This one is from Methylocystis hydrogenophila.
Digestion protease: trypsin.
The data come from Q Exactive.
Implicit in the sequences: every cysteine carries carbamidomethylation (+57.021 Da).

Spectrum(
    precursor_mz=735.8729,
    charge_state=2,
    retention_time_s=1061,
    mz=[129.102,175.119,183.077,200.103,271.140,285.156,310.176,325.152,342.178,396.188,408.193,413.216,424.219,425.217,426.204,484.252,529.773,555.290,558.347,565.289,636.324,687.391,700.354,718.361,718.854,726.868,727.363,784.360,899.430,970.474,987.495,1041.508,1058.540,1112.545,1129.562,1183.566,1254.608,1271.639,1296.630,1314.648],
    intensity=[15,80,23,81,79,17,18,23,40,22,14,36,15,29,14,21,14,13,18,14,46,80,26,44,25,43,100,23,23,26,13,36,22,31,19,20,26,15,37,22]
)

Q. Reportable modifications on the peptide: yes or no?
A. Nope.

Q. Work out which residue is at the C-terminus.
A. Arginine, written R.

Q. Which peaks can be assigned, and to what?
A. 175.12 y1 +R | 558.35 y4 +NLR | 687.39 y5 +E | 987.50 y8 +AND | 1058.54 y9 +A | 529.77 y9^2 | 1129.56 y10 +A | 565.29 y10^2 | 1271.64 y12 +AA | 636.32 y12^2 | 700.35 y13^2 +Q | 200.10 b2 +AQ | 271.14 b3 +A | 342.18 b4 +A | 413.22 b5 +A | 484.25 b6 +A | 555.29 b7 +A | 784.36 b9 +ND | 1296.63 b13 | 899.43 y7-NH3 | 970.47 y8-NH3 | 1041.51 y9-NH3 | 1112.55 y10-NH3 | 1254.61 y12-NH3 | 183.08 b2-NH3 | 325.15 b4-NH3 | 396.19 b5-NH3 | 726.87 precursor-H2O^2 | 727.36 precursor-NH3^2 | 285.16 internal AAAA

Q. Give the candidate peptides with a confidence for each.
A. AQAAAAANDENLRR (secure, 99%)

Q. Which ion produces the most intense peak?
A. At m/z 727.363 the ion is precursor-NH3^2, which denotes the whole peptide after loss of ammonia.

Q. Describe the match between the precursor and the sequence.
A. The error is -1.5 ppm relative to the theoretical m/z of 735.8740.

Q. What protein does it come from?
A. ATP synthase subunit b (atpF, A0ABX6EFS8, Methylocystis rosea), residues 107 to 120.

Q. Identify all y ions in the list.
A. y1, y4, y5, y8, y9, y10, y12 and y13.